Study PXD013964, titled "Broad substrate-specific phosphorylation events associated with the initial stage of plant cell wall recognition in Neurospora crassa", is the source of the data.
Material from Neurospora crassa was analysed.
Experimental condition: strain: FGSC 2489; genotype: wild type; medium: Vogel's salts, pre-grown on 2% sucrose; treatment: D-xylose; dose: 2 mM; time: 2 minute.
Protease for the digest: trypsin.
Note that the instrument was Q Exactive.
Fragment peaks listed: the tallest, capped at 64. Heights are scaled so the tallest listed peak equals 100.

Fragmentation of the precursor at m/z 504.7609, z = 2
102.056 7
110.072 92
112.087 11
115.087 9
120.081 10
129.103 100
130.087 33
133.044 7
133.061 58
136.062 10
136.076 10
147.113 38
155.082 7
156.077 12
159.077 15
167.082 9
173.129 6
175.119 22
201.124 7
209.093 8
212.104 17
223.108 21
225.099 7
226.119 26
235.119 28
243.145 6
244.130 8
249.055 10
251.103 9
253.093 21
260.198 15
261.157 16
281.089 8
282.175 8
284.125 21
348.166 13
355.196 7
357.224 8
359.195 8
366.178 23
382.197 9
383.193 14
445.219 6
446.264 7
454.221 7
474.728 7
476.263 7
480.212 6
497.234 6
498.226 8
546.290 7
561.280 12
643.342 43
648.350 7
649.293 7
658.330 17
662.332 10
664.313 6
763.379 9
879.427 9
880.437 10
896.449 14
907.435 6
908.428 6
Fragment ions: 102.056 [imm(E)] | 110.072 [imm(H)] | 129.103 [y1-H2O] | 130.087 [y1-NH3] | 147.113 [y1] | 201.124 [a2] | 243.145 [y2-H2O] | 244.130 [y2-NH3] | 261.157 [y2] | 284.125 [internal PGE] | 348.166 [b3-H2O] | 366.178 [b3] | 383.193 [internal PGEV] | 445.219 [b4-H2O] | 497.234 [internal PGEVN] | 546.290 [y5] | 643.342 [y6] | 649.293 [b6] | 763.379 [y7-NH3]
Plausible peptides:
* IDHPGEVNK: 99%
PTMs: none
Chemical formula: C43H69N13O15
Precursor error: +3.6 ppm
Matched intensity: 46%
Residues the ladder does not order: I1-H3, G5-E6